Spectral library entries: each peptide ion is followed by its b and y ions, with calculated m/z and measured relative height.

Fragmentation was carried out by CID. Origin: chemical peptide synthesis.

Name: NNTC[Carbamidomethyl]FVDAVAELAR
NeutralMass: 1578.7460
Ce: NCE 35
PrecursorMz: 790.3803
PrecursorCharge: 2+
# mz,RelativeIntensity,label
844.452,1.00,y8
559.320,0.88,y5
943.521,0.66,y9
1090.589,0.64,y10
1250.620,0.62,y11
658.388,0.36,y6
488.283,0.34,y4
1351.667,0.33,y12
729.425,0.31,y7
1021.441,0.28,b9
359.240,0.22,y3
676.337,0.19,y12^2
736.308,0.18,b6
1092.478,0.15,b10
1334.604,0.12,b12
1221.521,0.11,b11
851.335,0.11,b7
637.240,0.11,b5
330.141,0.09,b3
1405.642,0.09,b13
472.264,0.08,y9^2
246.156,0.07,y2
490.171,0.07,b4
733.359,0.06,y13^2
922.372,0.06,b8
229.093,0.05,b2
625.814,0.05,y11^2
365.216,0.01,y7^2
422.730,0.01,y8^2
545.798,0.01,y10^2
1465.710,0.01,y13
$$$$

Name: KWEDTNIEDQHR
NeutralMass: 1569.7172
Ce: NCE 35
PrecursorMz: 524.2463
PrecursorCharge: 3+
# mz,RelativeIntensity,label
721.818,1.00,y11^2
684.306,0.47,y5
555.263,0.33,y4
774.342,0.29,b6
628.779,0.20,y10^2
506.744,0.16,y8^2
887.426,0.10,b7
440.236,0.10,y3
399.199,0.10,y6^2
444.217,0.10,b7^2
444.224,0.10,b3
559.251,0.08,b4
387.674,0.08,b6^2
564.257,0.06,y9^2
342.657,0.06,y5^2
797.390,0.05,y6
312.178,0.05,y2
278.135,0.04,y4^2
660.299,0.04,b5
175.119,0.04,y1
698.810,0.04,b11^2
1131.495,0.03,b9
220.622,0.02,y3^2
315.182,0.02,b2
456.220,0.02,y7^2
1016.468,0.01,b8
1012.481,0.01,y8
1127.508,0.01,y9
911.433,0.01,y7
566.251,0.01,b9^2
156.593,0.01,y2^2
1259.554,0.01,b10
158.094,0.01,b2^2
280.129,0.01,b4^2
1256.550,0.01,y10
$$$$

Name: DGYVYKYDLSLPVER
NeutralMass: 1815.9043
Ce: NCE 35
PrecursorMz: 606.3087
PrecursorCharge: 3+
# mz,RelativeIntensity,label
500.283,1.00,y4
741.404,0.25,y12^2
691.869,0.22,y11^2
659.322,0.15,b11^2
700.399,0.13,y6
559.264,0.12,b9^2
250.645,0.12,y4^2
613.367,0.08,y5
336.119,0.06,b3
435.187,0.06,b4
1204.552,0.06,b10
598.251,0.05,b5
1317.636,0.04,b11
1004.436,0.04,b8
307.187,0.03,y5^2
502.722,0.03,b8^2
1117.520,0.03,b9
403.230,0.03,y3
407.245,0.02,y7^2
350.703,0.02,y6^2
813.483,0.02,y7
822.935,0.02,y13^2
726.346,0.01,b6
928.510,0.01,y8
304.162,0.01,y2
707.848,0.01,b12^2
546.290,0.01,y9^2
821.904,0.01,b14^2
889.409,0.01,b7
445.208,0.01,b7^2
851.446,0.01,y14^2
175.119,0.01,y1
173.056,0.01,b2
757.382,0.01,b13^2
610.338,0.01,y10^2
202.119,0.01,y3^2
1091.573,0.01,y9
1219.668,0.01,y10
$$$$

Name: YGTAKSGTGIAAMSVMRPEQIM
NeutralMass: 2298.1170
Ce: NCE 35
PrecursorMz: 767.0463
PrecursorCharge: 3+
# mz,RelativeIntensity,label
1018.998,1.00,b20^2
841.921,0.91,b17^2
617.296,0.40,y5
1075.540,0.27,b21^2
904.438,0.20,y7
773.397,0.13,y6
698.350,0.09,b15^2
954.969,0.08,b19^2
605.300,0.04,b13^2
1003.506,0.03,y8
648.816,0.03,b14^2
263.142,0.03,y2
539.780,0.03,b12^2
1090.538,0.03,y9
738.872,0.02,y13^2
936.479,0.02,b10
1078.553,0.01,b12
504.261,0.01,b11^2
608.304,0.01,b6
682.330,0.01,y12^2
521.272,0.01,b5
391.201,0.01,y3
1007.516,0.01,b11
611.293,0.01,y10^2
890.448,0.01,b18^2
545.773,0.01,y9^2
1221.579,0.01,y10
1068.534,0.01,y21^2
646.812,0.01,y11^2
1209.593,0.01,b13
823.394,0.01,b9
665.325,0.01,b7
846.417,0.01,y16^2
520.244,0.01,y4
502.257,0.01,y8^2
393.177,0.01,b4
989.500,0.01,y19^2
1292.616,0.01,y11
383.690,0.01,b8^2
953.981,0.01,y18^2
322.140,0.01,b3
412.201,0.01,b9^2
1296.625,0.01,b14
1395.694,0.01,b15
387.202,0.01,y6^2
221.092,0.01,b2
1682.835,0.01,b17
1363.653,0.01,y12
1526.734,0.01,b16
261.140,0.01,b5^2
304.656,0.01,b6^2
$$$$

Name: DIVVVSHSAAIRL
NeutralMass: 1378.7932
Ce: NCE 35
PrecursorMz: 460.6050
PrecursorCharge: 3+
# mz,RelativeIntensity,label
576.348,1.00,y11^2
526.814,0.39,y10^2
201.147,0.15,y3^2
229.118,0.12,b2
477.280,0.10,y9^2
472.324,0.08,y4
328.187,0.07,b3
427.746,0.05,y8^2
427.255,0.03,b4
490.264,0.03,b10^2
624.857,0.02,b12^2
401.287,0.02,y3
526.324,0.02,b5
419.227,0.01,b8^2
236.666,0.01,y4^2
375.711,0.01,b7^2
630.393,0.01,y6
288.203,0.01,y2
908.484,0.01,b9
613.356,0.01,b6
543.361,0.01,y5
546.806,0.01,b11^2
315.700,0.01,y6^2
837.446,0.01,b8
750.414,0.01,b7
272.184,0.01,y5^2
979.521,0.01,b10
132.102,0.01,y1
767.452,0.01,y7
854.484,0.01,y8
953.553,0.01,y9
$$$$

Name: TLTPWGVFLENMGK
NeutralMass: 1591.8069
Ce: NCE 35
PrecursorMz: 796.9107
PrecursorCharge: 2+
# mz,RelativeIntensity,label
639.321,1.00,y11^2
689.845,0.68,y12^2
1277.635,0.30,y11
691.344,0.15,y6
838.413,0.15,y7
755.409,0.08,b7
994.503,0.06,y9
316.187,0.05,b3
1378.682,0.05,y12
578.260,0.04,y5
449.218,0.04,y4
937.481,0.03,y8
599.319,0.03,b5
590.795,0.02,y10^2
1180.582,0.02,y10
1144.604,0.02,b10
902.477,0.02,b8
746.387,0.02,y13^2
1015.561,0.02,b9
1389.687,0.02,b12
656.340,0.02,b6
1446.709,0.01,b13
335.175,0.01,y3
497.755,0.01,y9^2
469.244,0.01,y8^2
413.239,0.01,b4
1258.647,0.01,b11
$$$$

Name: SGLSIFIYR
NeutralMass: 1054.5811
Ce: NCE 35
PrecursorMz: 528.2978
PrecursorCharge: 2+
# mz,RelativeIntensity,label
598.335,1.00,y4
798.451,0.50,y6
711.419,0.30,y5
338.182,0.25,y2
458.261,0.21,b5
451.266,0.19,y3
345.177,0.12,b4
456.271,0.12,y7^2
258.145,0.12,b3
718.413,0.09,b7
605.329,0.07,b6
911.535,0.03,y7
881.477,0.02,b8
175.119,0.02,y1
484.782,0.01,y8^2
399.729,0.01,y6^2
356.213,0.01,y5^2
968.556,0.01,y8
$$$$

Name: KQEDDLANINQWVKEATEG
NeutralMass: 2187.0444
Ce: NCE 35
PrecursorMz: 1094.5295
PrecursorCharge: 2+
# mz,RelativeIntensity,label
1057.013,1.00,b18^2
1554.755,0.73,b13
941.968,0.61,b16^2
992.492,0.52,b17^2
634.304,0.51,y6
1027.505,0.50,b9
1161.553,0.40,y10
1572.802,0.38,y14
906.450,0.36,b15^2
1269.607,0.33,b11
919.452,0.33,y8
1388.680,0.32,y12
616.257,0.31,b5
1687.829,0.30,y15
800.378,0.30,b7
1455.686,0.29,b12
1030.482,0.26,y18^2
1459.718,0.24,y13
733.373,0.20,y7
914.421,0.19,b8
1141.548,0.19,b10
501.230,0.19,b4
729.341,0.16,b6
1274.638,0.14,y11
1682.850,0.14,b14
844.418,0.10,y15^2
635.307,0.09,b11^2
1802.856,0.08,y16
1931.898,0.08,y17
581.280,0.05,y10^2
728.347,0.04,b12^2
386.203,0.04,b3
506.209,0.04,y5
841.928,0.04,b14^2
730.362,0.03,y13^2
966.453,0.03,y17^2
777.881,0.03,b13^2
524.259,0.02,y9^2
1811.892,0.01,b15
1882.929,0.01,b16
571.278,0.01,b10^2
377.167,0.01,y4
514.256,0.01,b9^2
1983.977,0.01,b17
306.130,0.01,y3
$$$$

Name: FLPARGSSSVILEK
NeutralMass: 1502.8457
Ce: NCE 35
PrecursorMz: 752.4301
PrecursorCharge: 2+
# mz,RelativeIntensity,label
622.354,1.00,y12^2
1115.621,0.71,b11
1228.705,0.49,b12
1002.537,0.45,b10
1357.747,0.40,b13
501.772,0.27,b10^2
502.324,0.27,y4
389.239,0.21,y3
688.424,0.21,y6
729.404,0.20,b7
1243.700,0.17,y12
678.896,0.17,y13^2
585.351,0.13,b5
558.314,0.13,b11^2
1075.611,0.13,y10
276.155,0.11,y2
679.377,0.10,b13^2
919.509,0.09,y9
816.436,0.09,b8
601.392,0.09,y5
614.856,0.07,b12^2
903.468,0.06,b9
538.309,0.05,y10^2
261.160,0.05,b2
642.372,0.03,b6
775.456,0.02,y7
452.238,0.02,b9^2
429.250,0.02,b4
1146.648,0.02,y11
358.213,0.02,b3
460.258,0.01,y9^2
1356.785,0.01,y13
365.206,0.01,b7^2
862.488,0.01,y8
408.722,0.01,b8^2
388.232,0.01,y7^2
$$$$

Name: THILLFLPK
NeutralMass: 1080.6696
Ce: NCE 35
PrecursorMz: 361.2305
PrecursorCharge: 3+
# mz,RelativeIntensity,label
504.318,1.00,y4
252.663,0.81,y4^2
465.282,0.61,b4
289.687,0.55,b5^2
578.366,0.52,b5
244.166,0.38,y2
419.763,0.36,b7^2
352.198,0.30,b3
309.205,0.18,y5^2
147.113,0.13,y1
120.061,0.12,b2^2
233.145,0.09,b4^2
725.434,0.09,b6
617.402,0.04,y5
179.128,0.03,y3^2
468.289,0.02,b8^2
239.114,0.01,b2
357.250,0.01,y3
490.818,0.01,y8^2
422.289,0.01,y7^2
838.519,0.01,b7
122.586,0.01,y2^2
365.747,0.01,y6^2
$$$$

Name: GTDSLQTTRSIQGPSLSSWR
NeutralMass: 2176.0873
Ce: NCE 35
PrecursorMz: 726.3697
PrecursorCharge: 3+
# mz,RelativeIntensity,label
889.453,1.00,y8
1017.511,0.83,y9
644.828,0.80,b12^2
852.445,0.71,y15^2
832.431,0.57,y7
788.416,0.46,y14^2
673.339,0.44,b13^2
535.262,0.36,y4
509.259,0.33,y9^2
416.719,0.32,y7^2
580.799,0.26,b11^2
1160.591,0.26,b11
687.368,0.22,y12^2
737.892,0.21,y13^2
648.346,0.19,y5
448.230,0.18,y3
908.955,0.16,b18^2
908.987,0.16,y16^2
865.439,0.16,b17^2
474.219,0.14,b5
445.230,0.14,y8^2
960.474,0.13,b9
524.257,0.13,b10^2
602.278,0.13,b6
1288.649,0.12,b12
952.503,0.11,y17^2
480.741,0.10,b9^2
1047.506,0.10,b10
821.923,0.10,b16^2
804.373,0.10,b8
609.317,0.09,y11^2
361.135,0.09,b4
361.198,0.09,y2
565.801,0.08,y10^2
1345.671,0.07,b13
735.378,0.07,y6
765.381,0.03,b15^2
1217.627,0.03,y11
274.103,0.02,b3
368.193,0.02,y6^2
1060.540,0.02,y19^2
268.135,0.01,y4^2
324.677,0.01,y5^2
721.865,0.01,b14^2
224.619,0.01,y3^2
1130.595,0.01,y10
$$$$

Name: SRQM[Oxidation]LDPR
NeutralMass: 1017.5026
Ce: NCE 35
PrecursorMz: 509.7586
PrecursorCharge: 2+
# mz,RelativeIntensity,label
747.345,1.00,b6
272.172,0.76,y2
175.119,0.07,y1
387.199,0.01,y3
466.243,0.01,y7^2
775.377,0.01,y6
844.398,0.01,b7
324.163,0.01,y5^2
632.318,0.01,b5
244.140,0.01,b2
519.234,0.01,b4
372.199,0.01,b3
260.121,0.01,b4^2
388.192,0.01,y6^2
931.478,0.01,y7
$$$$